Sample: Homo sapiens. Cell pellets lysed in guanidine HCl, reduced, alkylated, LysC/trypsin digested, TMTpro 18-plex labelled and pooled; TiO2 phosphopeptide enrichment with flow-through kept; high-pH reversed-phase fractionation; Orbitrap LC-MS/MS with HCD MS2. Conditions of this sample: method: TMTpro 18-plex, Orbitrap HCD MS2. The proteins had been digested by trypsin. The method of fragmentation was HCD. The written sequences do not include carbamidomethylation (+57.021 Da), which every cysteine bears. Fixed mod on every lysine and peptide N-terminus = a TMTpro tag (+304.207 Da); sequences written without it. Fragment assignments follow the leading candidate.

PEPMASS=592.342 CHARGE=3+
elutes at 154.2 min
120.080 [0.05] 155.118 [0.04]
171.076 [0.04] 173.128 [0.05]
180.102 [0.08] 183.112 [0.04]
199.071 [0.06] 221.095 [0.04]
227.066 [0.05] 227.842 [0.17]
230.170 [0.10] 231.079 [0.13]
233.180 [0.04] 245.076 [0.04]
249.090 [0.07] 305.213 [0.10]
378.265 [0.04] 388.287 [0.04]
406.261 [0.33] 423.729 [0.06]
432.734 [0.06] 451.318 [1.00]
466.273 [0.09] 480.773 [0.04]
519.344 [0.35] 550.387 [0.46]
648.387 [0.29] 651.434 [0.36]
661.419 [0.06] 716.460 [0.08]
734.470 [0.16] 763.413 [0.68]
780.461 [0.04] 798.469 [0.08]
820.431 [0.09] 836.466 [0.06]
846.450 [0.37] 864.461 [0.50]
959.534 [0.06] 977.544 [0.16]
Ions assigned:
451.32 y1 +K
550.39 y2 +V
651.43 y3 +T
798.47 y4 +M(ox)
406.26 b1 +T
519.34 b2 +I
648.39 b3 +E
763.41 b4 +D
864.46 b5 +T
977.54 b6 +L
734.47 y4-64
780.46 y4-18
846.45 b5-18
959.53 b6-18
378.27 a1
836.47 a5
221.10 internal-M(ox)T-28
227.07 internal-ED-18
231.08 internal-M(ox)T-18
245.08 internal-ED
249.09 internal-M(ox)T
305.21 whole tag
Top hit: TIEDTLM(ox)TVK (prob. 99%)
Modifications: oxidation on M7
Monoisotopic mass: 1774.0043 Da
Cleavages seen: 9 of 9
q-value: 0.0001
Source protein: Arfaptin-1 (ARFIP1, P53367)
Organism: Homo sapiens
Measured neutral mass: 1774.004 Da
Order not shown by the fragments: none